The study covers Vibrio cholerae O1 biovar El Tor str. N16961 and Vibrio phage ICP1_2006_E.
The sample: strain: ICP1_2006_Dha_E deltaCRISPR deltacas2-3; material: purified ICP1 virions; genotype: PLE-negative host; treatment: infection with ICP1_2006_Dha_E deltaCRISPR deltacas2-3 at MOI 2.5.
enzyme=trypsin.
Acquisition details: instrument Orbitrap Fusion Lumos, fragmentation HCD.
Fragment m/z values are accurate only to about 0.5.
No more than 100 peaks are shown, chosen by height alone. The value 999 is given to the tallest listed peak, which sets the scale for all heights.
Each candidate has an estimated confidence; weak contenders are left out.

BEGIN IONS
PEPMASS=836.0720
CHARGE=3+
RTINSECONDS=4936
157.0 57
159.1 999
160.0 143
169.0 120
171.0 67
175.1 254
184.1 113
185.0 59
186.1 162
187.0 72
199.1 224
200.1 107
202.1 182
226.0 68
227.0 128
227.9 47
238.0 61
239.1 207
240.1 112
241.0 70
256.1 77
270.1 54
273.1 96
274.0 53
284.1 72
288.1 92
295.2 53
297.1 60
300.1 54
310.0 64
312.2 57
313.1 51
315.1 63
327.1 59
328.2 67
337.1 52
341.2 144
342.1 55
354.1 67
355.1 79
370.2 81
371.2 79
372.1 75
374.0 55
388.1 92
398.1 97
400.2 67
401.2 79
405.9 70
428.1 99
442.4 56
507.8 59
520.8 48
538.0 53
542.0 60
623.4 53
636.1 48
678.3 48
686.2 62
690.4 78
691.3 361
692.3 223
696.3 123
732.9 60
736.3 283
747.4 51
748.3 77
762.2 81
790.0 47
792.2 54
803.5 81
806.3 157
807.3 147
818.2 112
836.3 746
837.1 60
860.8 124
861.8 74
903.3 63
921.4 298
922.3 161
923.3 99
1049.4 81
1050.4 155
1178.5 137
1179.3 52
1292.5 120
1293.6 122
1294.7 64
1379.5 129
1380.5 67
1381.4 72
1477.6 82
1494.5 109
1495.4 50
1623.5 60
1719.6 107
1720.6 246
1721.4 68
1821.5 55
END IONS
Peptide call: ANWSNITPENSNEKDDE[Methyl]FIIR (prob. 0.85)
Modified residues: methylation on E17
Elemental formula: C108H164N30O39
Intensity explained: 36%
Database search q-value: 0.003
Protein: Uncharacterized protein ORF70 (ORF70, F1D192)
Location: 2-22
Precursor neutral mass: 2505.194 Da
Order not shown by the fragments: A1-N2, S4-I6, P8-E9, E17-F18
Peak annotations:
175.1 → y1
288.1 → y2
401.2 → y3
691.3 → y5
806.3 → y6
921.4 → y7
1049.4 → y8
1178.5 → y9
1292.5 → y10
1379.5 → y11
690.4 → y11++
747.4 → y12++
860.8 → y14++
186.1 → b2
372.1 → b3
686.2 → b6
157.0 → y1-H2O
270.1 → y2-H2O
903.3 → y7-H2O
169.0 → b2-NH3
354.1 → b3-H2O
355.1 → b3-NH3
159.1 → imm(W)
922.3 → y7 isotope
1179.3 → y9 isotope
1293.6 → y10 isotope
1380.5 → y11 isotope